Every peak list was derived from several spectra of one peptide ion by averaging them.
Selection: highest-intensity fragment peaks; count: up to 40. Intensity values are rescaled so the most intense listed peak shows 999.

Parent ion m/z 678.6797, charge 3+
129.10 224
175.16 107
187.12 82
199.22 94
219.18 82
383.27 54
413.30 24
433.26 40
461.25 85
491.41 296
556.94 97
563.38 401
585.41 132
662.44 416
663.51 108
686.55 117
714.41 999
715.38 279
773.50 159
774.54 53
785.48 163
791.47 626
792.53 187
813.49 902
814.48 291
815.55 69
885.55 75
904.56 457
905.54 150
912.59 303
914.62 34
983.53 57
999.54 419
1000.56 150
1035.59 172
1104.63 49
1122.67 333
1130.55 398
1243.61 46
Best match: RPEMAEVVSMLEVIDTSK (prob. 0.99)
Modified residues: none
Chemical formula: C86H148N22O30S2
Matched intensity: 90%
Backbone bonds with an ion: 10 of 17
Fragment matches: a1 or y1-H2O 129.10, b3 383.27, y4-NH3 433.26, b9-H2O^2+ 491.41, b10-H2O^2+ 556.94, y5 563.38, b5 585.41, y6 662.44, y6 isotope 663.51, b6 714.41, b6 isotope 715.38, y7-H2O 773.50, a7 785.48, y7 791.47, y7 isotope 792.53, b7 813.49, b7 isotope 814.48, y8 904.56, y8 isotope 905.54, b8 912.59, b9 999.54, b9 isotope 1000.56, y9 1035.59, y10-H2O 1104.63, y10 1122.67, b10 1130.55, b11 1243.61

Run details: Organism of origin: Zea mays. Fragmented by HCD. The fragment scans are low resolution (about ±0.5 m/z).